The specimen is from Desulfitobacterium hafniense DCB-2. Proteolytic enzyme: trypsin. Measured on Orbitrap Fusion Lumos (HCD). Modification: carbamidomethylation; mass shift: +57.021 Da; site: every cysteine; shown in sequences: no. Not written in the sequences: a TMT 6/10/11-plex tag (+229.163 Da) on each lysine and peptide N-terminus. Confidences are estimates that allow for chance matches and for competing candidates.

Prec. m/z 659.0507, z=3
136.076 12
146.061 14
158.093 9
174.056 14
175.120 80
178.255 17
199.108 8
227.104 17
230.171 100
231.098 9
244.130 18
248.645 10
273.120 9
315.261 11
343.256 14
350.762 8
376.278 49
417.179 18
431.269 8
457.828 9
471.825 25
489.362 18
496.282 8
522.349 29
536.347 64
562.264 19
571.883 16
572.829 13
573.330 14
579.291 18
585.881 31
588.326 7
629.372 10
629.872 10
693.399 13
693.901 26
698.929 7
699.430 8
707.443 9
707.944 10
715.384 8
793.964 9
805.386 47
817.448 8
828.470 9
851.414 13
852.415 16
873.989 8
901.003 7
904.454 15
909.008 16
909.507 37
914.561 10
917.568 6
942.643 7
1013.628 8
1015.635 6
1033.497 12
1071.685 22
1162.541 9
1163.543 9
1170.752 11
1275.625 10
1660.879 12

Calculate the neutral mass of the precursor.
The expression (m/z − 1.00728) × 3 evaluates to 1974.130 Da.

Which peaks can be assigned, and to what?
- y1, 175.12
- y4, 579.29
- y6, 805.39
- y7, 904.45
- y8, 1033.50
- y9, 1162.54
- y10, 1275.63
- b1, 343.26
- b2++, 350.76
- b4, 942.64
- b4++, 471.83
- b5, 1071.69
- b5++, 536.35
- b6, 1170.75
- b6++, 585.88
- b8++, 698.93
- b9++, 793.96
- y1-NH3, 158.09
- y2-NH3, 273.12
- y4-NH3, 562.26
- a1, 315.26
- internal-PE-CO, 199.11
- internal-PE, 227.10
- internal-PEW(+3.99), 417.18
- tag ion, 230.17
- b8++ isotope, 699.43
- y9 isotope, 1163.54

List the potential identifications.
LKLEEVPEW(+3.99)VDR
Probability correct: 0.90
Other candidates: none